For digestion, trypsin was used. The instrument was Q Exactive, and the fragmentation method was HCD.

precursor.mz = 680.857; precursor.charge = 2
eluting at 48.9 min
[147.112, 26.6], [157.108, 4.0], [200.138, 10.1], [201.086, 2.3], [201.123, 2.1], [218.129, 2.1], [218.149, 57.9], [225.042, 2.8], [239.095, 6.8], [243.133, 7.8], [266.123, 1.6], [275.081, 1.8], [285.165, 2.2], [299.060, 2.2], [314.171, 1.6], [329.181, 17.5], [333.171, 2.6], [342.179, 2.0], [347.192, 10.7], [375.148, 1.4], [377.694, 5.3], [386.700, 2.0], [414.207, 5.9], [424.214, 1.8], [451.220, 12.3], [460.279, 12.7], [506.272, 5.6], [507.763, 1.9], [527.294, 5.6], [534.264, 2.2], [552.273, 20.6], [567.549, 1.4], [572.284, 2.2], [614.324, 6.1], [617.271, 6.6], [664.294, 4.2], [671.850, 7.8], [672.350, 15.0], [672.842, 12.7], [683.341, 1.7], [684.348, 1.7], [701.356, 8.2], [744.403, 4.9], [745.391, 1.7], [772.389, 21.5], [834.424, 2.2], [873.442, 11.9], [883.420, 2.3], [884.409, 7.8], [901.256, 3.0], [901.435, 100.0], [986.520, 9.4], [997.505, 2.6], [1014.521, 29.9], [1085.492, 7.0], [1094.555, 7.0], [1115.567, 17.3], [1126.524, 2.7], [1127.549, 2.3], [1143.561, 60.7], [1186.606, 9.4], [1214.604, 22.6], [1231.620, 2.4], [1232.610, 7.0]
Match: unknown